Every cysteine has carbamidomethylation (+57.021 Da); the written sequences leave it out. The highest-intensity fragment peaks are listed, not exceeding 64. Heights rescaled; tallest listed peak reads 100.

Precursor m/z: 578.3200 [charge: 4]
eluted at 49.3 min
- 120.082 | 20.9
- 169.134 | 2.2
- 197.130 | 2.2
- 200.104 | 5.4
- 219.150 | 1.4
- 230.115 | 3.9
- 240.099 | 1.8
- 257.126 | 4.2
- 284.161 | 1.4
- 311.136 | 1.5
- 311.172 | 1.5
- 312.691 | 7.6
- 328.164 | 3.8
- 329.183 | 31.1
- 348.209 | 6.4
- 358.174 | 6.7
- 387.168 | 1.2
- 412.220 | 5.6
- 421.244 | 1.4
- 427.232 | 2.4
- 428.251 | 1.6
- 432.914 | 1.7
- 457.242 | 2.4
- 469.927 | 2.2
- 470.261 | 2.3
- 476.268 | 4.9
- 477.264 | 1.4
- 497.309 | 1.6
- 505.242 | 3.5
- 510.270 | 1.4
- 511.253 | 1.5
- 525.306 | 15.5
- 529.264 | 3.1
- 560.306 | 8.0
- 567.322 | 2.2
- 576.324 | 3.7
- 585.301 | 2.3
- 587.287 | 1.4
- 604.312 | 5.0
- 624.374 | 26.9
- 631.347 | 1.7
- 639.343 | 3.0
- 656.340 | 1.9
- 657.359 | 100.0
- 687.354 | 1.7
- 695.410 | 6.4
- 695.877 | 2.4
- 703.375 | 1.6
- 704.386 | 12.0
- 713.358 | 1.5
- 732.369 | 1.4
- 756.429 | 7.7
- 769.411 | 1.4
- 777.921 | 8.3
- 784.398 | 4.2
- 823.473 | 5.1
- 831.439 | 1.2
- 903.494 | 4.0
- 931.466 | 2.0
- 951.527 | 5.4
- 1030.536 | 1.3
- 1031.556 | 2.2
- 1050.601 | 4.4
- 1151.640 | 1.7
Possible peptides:
  PVSQLVAQQVTQQFVPPTQSK: 0.99
Mods: none
Molecular formula: C103H168N28O32
Theoretical neutral mass: 2309.2379 Da
Mass error: +5.6 ppm
Explained intensity: 75%
Bonds covered: 15 of 20
Organism: Homo sapiens
Residues the ladder does not order: P1-V2, P17-K21
Fragment assignments: [(657.359, "y6"), (329.183, "y6^2"), (624.374, "b6"), (120.082, "F immonium"), (525.306, "b5"), (560.306, "y5"), (756.429, "y7"), (358.174, "internal TQQ"), (695.410, "b7"), (412.220, "b4"), (200.104, "internal AQ"), (951.527, "b9"), (823.473, "b8"), (1050.601, "b10"), (257.126, "internal QQ"), (903.494, "y8"), (230.115, "internal TQ"), (328.164, "internal AQQ"), (505.242, "internal TQQF"), (639.343, "y6-H2O"), (427.232, "internal VAQQ"), (457.242, "internal QQVT"), (197.130, "b2"), (1031.556, "y9"), (169.134, "a2"), (1151.640, "b11"), (428.251, "internal VSQL"), (497.309, "a5"), (511.253, "internal PPTQS"), (284.161, "b3")]

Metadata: Derived from Homo sapiens. Proteins were cut into peptides with trypsin. Which fragmentation method? HCD.